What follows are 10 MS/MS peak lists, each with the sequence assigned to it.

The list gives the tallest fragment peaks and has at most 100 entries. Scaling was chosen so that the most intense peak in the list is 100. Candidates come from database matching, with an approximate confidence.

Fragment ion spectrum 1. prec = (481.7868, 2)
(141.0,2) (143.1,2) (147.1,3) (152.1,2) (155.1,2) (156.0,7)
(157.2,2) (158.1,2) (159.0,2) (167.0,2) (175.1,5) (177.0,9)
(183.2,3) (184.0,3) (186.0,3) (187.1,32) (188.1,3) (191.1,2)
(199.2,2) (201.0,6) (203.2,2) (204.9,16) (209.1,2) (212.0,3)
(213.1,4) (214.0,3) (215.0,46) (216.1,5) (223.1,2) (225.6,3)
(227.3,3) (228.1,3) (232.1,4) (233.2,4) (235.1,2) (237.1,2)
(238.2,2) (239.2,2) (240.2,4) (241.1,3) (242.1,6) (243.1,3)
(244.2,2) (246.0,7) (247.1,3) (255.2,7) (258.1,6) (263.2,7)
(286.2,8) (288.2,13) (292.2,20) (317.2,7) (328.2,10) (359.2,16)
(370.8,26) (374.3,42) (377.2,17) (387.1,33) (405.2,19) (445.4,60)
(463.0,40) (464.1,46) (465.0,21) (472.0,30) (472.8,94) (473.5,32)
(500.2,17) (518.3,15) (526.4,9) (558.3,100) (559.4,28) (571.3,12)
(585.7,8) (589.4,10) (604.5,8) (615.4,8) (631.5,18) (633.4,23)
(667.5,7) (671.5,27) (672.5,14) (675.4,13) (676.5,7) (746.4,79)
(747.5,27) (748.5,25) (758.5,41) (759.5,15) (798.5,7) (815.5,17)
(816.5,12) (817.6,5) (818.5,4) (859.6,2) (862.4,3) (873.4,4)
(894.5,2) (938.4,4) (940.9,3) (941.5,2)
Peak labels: [(147.1, "y1 +K"), (317.2, "y3 +AV"), (374.3, "y4 +G"), (445.4, "y5 +A"), (558.3, "y6 +I"), (671.5, "y7 +I"), (758.5, "y8 +S"), (815.5, "y9 +G"), (292.2, "b3 +FGS"), (405.2, "b4 +I"), (518.3, "b5 +I"), (589.4, "b6 +A"), (187.1, "b2-H2O"), (387.1, "b4-H2O"), (500.2, "b5-H2O"), (571.3, "b6-H2O"), (177.0, "a2"), (377.2, "a4"), (472.8, "p-H2O 2+"), (559.4, "y6 13C"), (672.5, "y7 13C"), (759.5, "y8 13C")]
What it could be:
- FGSIIAGAVK (confidence 0.99)

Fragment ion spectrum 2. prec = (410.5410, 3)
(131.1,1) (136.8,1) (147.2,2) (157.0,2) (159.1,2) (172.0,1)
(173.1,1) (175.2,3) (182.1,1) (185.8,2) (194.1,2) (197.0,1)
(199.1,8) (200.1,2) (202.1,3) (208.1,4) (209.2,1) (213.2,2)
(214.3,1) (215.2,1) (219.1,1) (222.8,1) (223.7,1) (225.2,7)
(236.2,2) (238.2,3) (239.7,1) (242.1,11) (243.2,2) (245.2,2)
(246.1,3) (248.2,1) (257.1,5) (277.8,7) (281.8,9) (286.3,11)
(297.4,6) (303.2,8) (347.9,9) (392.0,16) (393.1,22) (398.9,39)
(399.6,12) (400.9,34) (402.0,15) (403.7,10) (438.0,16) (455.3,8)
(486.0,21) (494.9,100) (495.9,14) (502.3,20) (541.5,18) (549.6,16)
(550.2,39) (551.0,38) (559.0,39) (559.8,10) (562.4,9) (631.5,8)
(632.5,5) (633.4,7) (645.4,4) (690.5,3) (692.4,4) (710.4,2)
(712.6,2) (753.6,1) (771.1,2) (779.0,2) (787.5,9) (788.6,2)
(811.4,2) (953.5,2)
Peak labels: [(208.1, "y3 2+ +HMK"), (562.4, "y4 +F"), (281.8, "y4 2+"), (690.5, "y5 +Q"), (787.5, "y6 +P"), (438.0, "y7 2+ +S"), (494.9, "y8 2+ +N"), (559.0, "y9 2+ +Q"), (242.1, "b2 +IQ"), (486.0, "y8-H2O 2+"), (225.2, "b2-NH3"), (788.6, "y6 13C")]
What it could be:
- IQNSPQFHMK (confidence 0.99)

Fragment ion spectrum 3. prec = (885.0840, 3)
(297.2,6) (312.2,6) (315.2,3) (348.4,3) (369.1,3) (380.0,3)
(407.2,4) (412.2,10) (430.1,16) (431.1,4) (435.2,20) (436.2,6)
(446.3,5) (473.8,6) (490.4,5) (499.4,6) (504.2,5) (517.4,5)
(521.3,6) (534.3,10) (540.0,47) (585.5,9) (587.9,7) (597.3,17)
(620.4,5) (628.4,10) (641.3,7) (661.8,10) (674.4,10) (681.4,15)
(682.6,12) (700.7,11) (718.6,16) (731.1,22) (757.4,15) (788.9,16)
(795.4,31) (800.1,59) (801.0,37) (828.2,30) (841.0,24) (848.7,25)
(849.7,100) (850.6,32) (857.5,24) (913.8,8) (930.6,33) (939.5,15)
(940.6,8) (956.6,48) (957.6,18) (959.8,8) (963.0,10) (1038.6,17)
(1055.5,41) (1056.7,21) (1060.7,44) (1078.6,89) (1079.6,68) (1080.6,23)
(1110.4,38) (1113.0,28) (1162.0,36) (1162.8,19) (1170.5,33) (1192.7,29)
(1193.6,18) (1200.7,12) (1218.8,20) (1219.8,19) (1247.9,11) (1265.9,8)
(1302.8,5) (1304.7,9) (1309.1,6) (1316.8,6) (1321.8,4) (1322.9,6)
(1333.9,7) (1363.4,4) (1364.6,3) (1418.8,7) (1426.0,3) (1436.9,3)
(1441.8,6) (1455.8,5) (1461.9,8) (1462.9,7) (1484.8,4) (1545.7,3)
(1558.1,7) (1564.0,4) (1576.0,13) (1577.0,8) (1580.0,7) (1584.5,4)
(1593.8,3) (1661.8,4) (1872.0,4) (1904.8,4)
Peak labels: [(348.4, "y3 +SNK"), (435.2, "y4 +S"), (534.3, "y5 +V"), (681.4, "y6 +F"), (795.4, "y7 +N"), (1078.6, "y10 +PDA"), (540.0, "y10 2+"), (1192.7, "y11 +N"), (1321.8, "y12 +E"), (661.8, "y12 2+"), (718.6, "y13 2+ +N"), (800.1, "y14 2+ +Y"), (849.7, "y15 2+ +V"), (963.0, "y17 2+ +QV"), (1113.0, "y20 2+ +PTT"), (1170.5, "y21 2+ +D"), (315.2, "b3 +NTV"), (430.1, "b4 +D"), (628.4, "b6 +PT"), (857.5, "b8 +TQ"), (956.6, "b9 +V"), (1055.5, "b10 +V"), (1218.8, "b11 +Y"), (1461.9, "b13 +NE"), (1576.0, "b14 +N"), (1060.7, "b19 2+"), (1110.4, "b20 2+ +V"), (517.4, "y5-NH3"), (848.7, "y8-H2O"), (1418.8, "y13-NH3"), (297.2, "b3-H2O"), (412.2, "b4-H2O"), (939.5, "b9-NH3"), (1038.6, "b10-NH3"), (1200.7, "b11-H2O"), (828.2, "b15-H2O 2+"), (499.4, "a5"), (1304.7, "y12-NH3 or a12"), (431.1, "b4 13C"), (436.2, "y4 13C"), (940.6, "b9-NH3 13C"), (957.6, "b9 13C"), (1056.7, "b10 13C"), (1079.6, "y10 13C"), (1193.6, "y11 13C"), (1462.9, "b13 13C"), (1577.0, "b14 13C")]
What it could be:
- NTVDPTTQVVYNENPDANFVSSNK (confidence 0.99)

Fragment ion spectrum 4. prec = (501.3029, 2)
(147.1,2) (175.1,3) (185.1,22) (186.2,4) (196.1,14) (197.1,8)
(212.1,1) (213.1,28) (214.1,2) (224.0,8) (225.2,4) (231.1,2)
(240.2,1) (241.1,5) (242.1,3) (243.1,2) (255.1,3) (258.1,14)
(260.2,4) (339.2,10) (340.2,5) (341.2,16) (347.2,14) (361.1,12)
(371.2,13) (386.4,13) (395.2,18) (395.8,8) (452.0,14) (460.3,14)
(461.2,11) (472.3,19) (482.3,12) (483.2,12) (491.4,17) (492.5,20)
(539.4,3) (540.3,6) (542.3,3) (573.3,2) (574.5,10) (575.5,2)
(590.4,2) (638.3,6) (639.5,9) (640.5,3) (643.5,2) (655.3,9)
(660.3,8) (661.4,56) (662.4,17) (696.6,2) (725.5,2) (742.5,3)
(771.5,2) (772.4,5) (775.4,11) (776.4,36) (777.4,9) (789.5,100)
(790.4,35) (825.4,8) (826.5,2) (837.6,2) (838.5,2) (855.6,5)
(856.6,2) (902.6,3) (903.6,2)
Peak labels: [(147.1, "y1 +K"), (260.2, "y2 +L"), (347.2, "y3 +S"), (460.3, "y4 +I"), (574.5, "y5 +N"), (661.4, "y6 +S"), (789.5, "y7 +Q"), (395.2, "y7 2+"), (902.6, "y8 +L"), (452.0, "y8 2+"), (213.1, "b2 +VL"), (341.2, "b3 +Q"), (542.3, "b5 +SN"), (655.3, "b6 +I"), (742.5, "b7 +S"), (855.6, "b8 +L"), (643.5, "y6-H2O"), (771.5, "y7-H2O"), (772.4, "y7-NH3"), (638.3, "b6-NH3"), (838.5, "b8-NH3"), (185.1, "a2"), (492.5, "p-H2O 2+"), (575.5, "y5 13C"), (662.4, "y6 13C"), (790.4, "y7 13C"), (856.6, "b8 13C"), (903.6, "y8 13C")]
What it could be:
- VLQSNISLK (confidence 0.99)

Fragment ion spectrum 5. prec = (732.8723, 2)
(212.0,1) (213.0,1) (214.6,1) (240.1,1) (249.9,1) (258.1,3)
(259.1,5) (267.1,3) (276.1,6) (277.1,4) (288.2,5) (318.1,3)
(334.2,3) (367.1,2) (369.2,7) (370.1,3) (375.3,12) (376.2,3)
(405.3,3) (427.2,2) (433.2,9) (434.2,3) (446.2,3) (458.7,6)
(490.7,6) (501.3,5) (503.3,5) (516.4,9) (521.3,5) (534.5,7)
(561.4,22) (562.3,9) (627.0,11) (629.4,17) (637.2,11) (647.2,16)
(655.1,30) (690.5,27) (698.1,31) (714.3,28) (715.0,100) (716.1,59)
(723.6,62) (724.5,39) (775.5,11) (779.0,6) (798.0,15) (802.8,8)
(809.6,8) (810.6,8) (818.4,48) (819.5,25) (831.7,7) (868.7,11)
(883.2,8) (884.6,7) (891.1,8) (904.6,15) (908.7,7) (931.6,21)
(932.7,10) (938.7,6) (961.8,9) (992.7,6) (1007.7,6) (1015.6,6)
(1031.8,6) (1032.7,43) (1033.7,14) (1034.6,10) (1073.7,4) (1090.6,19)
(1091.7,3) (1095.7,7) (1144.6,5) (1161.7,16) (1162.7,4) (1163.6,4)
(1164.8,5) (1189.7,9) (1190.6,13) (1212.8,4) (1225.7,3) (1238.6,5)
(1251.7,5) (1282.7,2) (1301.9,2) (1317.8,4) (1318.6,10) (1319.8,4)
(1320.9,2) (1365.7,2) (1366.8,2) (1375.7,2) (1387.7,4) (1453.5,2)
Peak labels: [(375.3, "y3 +VEK"), (561.4, "y4 +W"), (690.5, "y5 +E"), (818.4, "y6 +Q"), (931.6, "y7 +L"), (1032.7, "y8 +T"), (1161.7, "y9 +E"), (655.1, "y10 2+ +F"), (1365.7, "y11 +G"), (433.2, "b4"), (534.5, "b5 +T"), (775.5, "b7 +LQ"), (904.6, "b8 +E"), (1090.6, "b9 +W"), (1189.7, "b10 +V"), (1318.6, "b11 +E"), (259.1, "y2-NH3"), (1015.6, "y8-NH3"), (1144.6, "y9-NH3"), (516.4, "b5-H2O"), (629.4, "b6-H2O"), (1073.7, "b9-NH3"), (405.3, "a4"), (723.6, "p-H2O 2+"), (376.2, "y3 13C"), (434.2, "b4 13C"), (562.3, "y4 13C"), (819.5, "y6 13C"), (932.7, "y7 13C"), (1033.7, "y8 13C"), (1091.7, "b9 13C"), (1162.7, "y9 13C"), (1319.8, "b11 13C"), (1366.8, "y11 13C")]
What it could be:
- VGFETLQEWVEK (confidence 0.99)

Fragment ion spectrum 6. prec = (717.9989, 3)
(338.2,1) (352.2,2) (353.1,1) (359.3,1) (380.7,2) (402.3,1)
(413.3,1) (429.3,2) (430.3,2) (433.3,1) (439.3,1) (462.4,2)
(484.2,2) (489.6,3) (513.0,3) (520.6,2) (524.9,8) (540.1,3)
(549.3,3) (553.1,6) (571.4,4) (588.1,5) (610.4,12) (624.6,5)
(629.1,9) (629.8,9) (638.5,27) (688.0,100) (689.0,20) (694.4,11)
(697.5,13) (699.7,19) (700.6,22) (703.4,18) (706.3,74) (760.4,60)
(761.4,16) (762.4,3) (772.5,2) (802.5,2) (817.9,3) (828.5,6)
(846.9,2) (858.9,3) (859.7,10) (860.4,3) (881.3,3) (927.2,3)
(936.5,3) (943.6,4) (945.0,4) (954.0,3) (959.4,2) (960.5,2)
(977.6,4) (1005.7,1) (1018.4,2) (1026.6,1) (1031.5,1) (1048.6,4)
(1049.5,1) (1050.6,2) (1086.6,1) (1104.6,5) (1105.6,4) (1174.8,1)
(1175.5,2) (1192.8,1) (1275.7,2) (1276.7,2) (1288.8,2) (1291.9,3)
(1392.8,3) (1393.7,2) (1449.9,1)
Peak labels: [(462.4, "y4"), (549.3, "y5 +S"), (703.4, "y7 +PG"), (760.4, "y8 +G"), (380.7, "y8 2+"), (859.7, "y9 +V"), (1104.6, "y12 +GST"), (553.1, "y12 2+"), (1288.8, "y14 +LA"), (433.3, "b4"), (977.6, "b9"), (1048.6, "b10 +A"), (1105.6, "b11 +G"), (1392.8, "b14 +STV"), (802.5, "b17 2+ +GPG"), (943.6, "y10-NH3"), (1275.7, "b13-H2O"), (638.5, "b13-H2O 2+"), (688.0, "b14-H2O 2+"), (761.4, "y8 13C"), (1049.5, "b10 13C"), (1276.7, "b13-H2O 13C"), (1393.7, "b14 13C")]
What it could be:
- M(ox)VGESTENLAGSTVGPGSSNNK (confidence 0.99)

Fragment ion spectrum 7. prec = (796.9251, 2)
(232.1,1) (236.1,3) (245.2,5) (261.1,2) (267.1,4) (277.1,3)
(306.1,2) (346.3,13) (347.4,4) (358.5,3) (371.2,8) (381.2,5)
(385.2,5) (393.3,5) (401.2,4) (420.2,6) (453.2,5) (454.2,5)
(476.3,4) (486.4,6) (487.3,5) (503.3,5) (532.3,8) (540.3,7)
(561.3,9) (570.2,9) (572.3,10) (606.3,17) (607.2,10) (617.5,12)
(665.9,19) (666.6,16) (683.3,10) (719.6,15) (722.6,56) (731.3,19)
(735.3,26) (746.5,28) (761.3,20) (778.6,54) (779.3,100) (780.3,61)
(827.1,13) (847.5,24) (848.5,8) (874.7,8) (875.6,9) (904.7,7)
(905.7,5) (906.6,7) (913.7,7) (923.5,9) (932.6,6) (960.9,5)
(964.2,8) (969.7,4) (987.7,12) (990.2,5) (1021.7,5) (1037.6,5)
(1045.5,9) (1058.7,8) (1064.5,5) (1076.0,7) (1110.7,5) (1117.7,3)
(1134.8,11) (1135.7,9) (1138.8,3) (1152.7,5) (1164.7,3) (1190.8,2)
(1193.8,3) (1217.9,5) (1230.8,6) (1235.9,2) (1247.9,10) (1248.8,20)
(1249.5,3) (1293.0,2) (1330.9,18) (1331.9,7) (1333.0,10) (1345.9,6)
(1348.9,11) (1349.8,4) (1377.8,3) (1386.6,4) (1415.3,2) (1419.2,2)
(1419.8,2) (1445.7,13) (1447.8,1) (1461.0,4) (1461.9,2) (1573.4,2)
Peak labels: [(245.2, "y2 +LI"), (346.3, "y3 +T"), (617.5, "y6 +SAL"), (746.5, "y7 +E"), (874.7, "y8 +Q"), (987.7, "y9 +L"), (1134.8, "y10 +F"), (1235.9, "y11 +T"), (606.3, "b5"), (719.6, "b6 +L"), (847.5, "b7 +Q"), (1247.9, "b11"), (1348.9, "b12 +T"), (969.7, "y9-H2O"), (1217.9, "y11-H2O"), (1045.5, "b9-H2O"), (1230.8, "b11-NH3"), (1330.9, "b12-H2O"), (848.5, "b7 13C"), (1135.7, "y10 13C"), (1331.9, "b12-H2O 13C"), (1349.8, "b12 13C")]
What it could be:
- ELDTFLQESALTLI (confidence 0.99)

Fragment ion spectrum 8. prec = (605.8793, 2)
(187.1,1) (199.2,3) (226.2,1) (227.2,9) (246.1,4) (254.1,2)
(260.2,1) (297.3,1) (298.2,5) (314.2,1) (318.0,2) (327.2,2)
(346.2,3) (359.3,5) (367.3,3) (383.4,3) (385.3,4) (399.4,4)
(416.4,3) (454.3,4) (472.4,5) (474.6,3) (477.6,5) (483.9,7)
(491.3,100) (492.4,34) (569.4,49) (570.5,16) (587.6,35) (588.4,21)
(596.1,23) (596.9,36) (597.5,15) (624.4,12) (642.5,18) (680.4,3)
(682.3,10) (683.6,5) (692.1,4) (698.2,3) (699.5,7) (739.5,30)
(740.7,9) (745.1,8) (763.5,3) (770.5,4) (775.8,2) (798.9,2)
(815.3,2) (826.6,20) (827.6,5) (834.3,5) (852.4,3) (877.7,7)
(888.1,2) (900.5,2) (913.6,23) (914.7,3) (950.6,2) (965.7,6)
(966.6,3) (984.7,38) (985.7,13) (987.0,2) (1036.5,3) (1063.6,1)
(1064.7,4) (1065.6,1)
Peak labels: [(246.1, "y2 +AR"), (359.3, "y3 +I"), (569.4, "y5 +PL"), (682.3, "y6 +L"), (739.5, "y7 +G"), (826.6, "y8 +S"), (913.6, "y9 +S"), (984.7, "y10 +A"), (227.2, "b2 +LL"), (298.2, "b3 +A"), (385.3, "b4 +S"), (642.5, "b7 +SGL"), (965.7, "b10 +PLI"), (367.3, "b4-H2O"), (624.4, "b7-H2O"), (199.2, "a2"), (596.9, "p-H2O 2+"), (570.5, "y5 13C"), (740.7, "y7 13C"), (827.6, "y8 13C"), (914.7, "y9 13C"), (985.7, "y10 13C")]
What it could be:
- LLASSGLPLIAR (confidence 0.99)

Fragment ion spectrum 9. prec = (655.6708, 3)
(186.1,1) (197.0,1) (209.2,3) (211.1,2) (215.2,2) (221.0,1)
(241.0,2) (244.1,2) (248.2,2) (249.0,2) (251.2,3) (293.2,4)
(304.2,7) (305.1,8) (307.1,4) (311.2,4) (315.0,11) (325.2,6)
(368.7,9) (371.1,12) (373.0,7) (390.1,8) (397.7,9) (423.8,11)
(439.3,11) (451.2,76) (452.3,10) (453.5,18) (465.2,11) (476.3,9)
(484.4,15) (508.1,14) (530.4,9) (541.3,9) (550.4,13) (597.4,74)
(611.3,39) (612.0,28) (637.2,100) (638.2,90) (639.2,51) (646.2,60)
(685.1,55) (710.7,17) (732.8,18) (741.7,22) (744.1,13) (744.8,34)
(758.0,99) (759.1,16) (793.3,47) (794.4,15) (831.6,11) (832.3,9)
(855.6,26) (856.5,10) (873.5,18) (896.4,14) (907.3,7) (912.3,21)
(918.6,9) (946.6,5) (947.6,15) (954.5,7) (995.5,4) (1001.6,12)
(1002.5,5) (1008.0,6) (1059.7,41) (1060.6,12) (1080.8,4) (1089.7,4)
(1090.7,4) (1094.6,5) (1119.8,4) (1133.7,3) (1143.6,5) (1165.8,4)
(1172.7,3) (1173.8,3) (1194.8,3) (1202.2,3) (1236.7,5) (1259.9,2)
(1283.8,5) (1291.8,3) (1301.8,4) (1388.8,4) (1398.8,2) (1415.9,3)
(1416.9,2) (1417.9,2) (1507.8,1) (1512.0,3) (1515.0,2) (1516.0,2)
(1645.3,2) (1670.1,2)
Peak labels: [(304.2, "y2 +ER"), (451.2, "y3 +F"), (550.4, "y4 +V"), (793.3, "y6 +EN"), (611.3, "y10 2+"), (685.1, "y11 2+ +F"), (741.7, "y12 2+ +L"), (855.6, "y14 2+ +DL"), (912.3, "y15 2+ +L"), (947.6, "y16 2+ +A"), (371.1, "b4"), (484.4, "b5 +L"), (597.4, "b6 +L"), (744.8, "b7 +F"), (873.5, "b8 +E"), (1059.7, "b10 +EG"), (530.4, "b10 2+"), (1172.7, "b11 +L"), (1301.8, "b12 +E"), (1415.9, "b13 +N"), (758.0, "b14 2+ +V"), (831.6, "b15 2+ +F"), (896.4, "b16 2+ +E"), (1283.8, "b12-H2O"), (452.3, "y3 13C"), (794.4, "y6 13C"), (1060.6, "b10 13C"), (1416.9, "b13 13C")]
What it could be:
- AALDLLFEEGLENVFER (confidence 0.99)

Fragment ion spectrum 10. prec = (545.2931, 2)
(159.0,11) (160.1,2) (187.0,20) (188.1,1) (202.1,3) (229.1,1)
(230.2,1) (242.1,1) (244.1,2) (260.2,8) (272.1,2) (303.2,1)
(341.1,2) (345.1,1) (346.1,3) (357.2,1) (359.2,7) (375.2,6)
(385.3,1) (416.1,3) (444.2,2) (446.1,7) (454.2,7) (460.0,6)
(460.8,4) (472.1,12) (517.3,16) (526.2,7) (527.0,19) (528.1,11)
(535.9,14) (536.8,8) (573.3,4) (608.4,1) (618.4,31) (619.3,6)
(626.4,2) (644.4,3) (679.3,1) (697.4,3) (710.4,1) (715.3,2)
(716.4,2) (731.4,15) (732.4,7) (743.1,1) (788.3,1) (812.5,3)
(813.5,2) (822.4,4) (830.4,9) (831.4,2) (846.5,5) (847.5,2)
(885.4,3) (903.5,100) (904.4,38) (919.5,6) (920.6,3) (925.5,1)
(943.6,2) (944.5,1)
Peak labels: [(260.2, "y2 +LK"), (375.2, "y3 +D"), (446.1, "y4 +A"), (517.3, "y5 +A"), (618.4, "y6 +T"), (731.4, "y7 +L"), (846.5, "y8 +D"), (903.5, "y9 +G"), (187.0, "b2 +SV"), (244.1, "b3 +G"), (359.2, "b4 +D"), (472.1, "b5 +L"), (573.3, "b6 +T"), (644.4, "b7 +A"), (715.3, "b8 +A"), (830.4, "b9 +D"), (885.4, "y9-H2O"), (454.2, "b5-H2O"), (626.4, "b7-H2O"), (697.4, "b8-H2O"), (812.5, "b9-H2O"), (159.0, "a2"), (444.2, "a5"), (619.3, "y6 13C"), (732.4, "y7 13C"), (813.5, "b9-H2O 13C"), (831.4, "b9 13C"), (847.5, "y8 13C"), (904.4, "y9 13C")]
What it could be:
- SVGDLTAADLK (confidence 0.99)

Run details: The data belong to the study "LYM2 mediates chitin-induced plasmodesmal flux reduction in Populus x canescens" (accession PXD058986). The material is from Populus tremula x Populus alba. The study asks whether poplar LYM2 paralogs and PcLYM2-2 splice variants are made as proteins and bind chitin. Leaf protein extracts of soil-grown grey poplar were enriched on chitin magnetic beads, and the pull-downs were separated by SDS-PAGE, digested in-gel and analysed by LC-MS/MS; there is no control group. Proteins were cut into peptides with trypsin. These spectra were measured on LTQ Orbitrap Velos. MS2 resolution: low (0.5 m/z tolerance).